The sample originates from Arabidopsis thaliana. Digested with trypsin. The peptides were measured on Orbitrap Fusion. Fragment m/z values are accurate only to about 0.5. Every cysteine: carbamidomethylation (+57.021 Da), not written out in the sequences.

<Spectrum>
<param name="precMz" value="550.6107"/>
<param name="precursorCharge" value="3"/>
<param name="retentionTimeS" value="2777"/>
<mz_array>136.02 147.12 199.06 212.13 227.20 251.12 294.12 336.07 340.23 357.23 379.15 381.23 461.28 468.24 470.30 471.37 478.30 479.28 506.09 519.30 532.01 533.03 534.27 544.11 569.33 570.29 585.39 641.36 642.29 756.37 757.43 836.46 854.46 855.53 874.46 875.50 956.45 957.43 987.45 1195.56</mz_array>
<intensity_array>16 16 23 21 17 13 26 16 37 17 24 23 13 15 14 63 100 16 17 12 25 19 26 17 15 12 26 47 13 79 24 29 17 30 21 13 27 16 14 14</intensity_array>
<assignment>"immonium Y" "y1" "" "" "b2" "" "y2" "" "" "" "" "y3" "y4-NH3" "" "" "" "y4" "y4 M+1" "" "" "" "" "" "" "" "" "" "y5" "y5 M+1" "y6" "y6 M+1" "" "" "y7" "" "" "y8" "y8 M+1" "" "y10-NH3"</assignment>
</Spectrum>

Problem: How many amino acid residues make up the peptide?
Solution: The peptide is 14 residues long.

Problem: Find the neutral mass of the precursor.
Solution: Using (m/z − 1.00728) × 3, the mass is 1648.810 Da.

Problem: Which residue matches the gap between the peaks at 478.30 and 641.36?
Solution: gap=163.06; residue=tyrosine (Y); residue mass=163.06

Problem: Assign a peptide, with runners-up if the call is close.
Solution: {"[Acetyl]-ALPNQQTVDYPSFK": 0.99}

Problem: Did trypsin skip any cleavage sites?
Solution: Missed cleavages: none.

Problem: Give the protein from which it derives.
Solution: GTP-binding nuclear protein Ran-1 (RAN1, P41916), residues 2 to 15; the same sequence is also encoded elsewhere (other genes: 5).

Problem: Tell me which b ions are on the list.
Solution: b2.

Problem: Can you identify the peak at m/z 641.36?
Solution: m/z 641.36 is y5: the last 5 residues (YPSFK), charge 1+.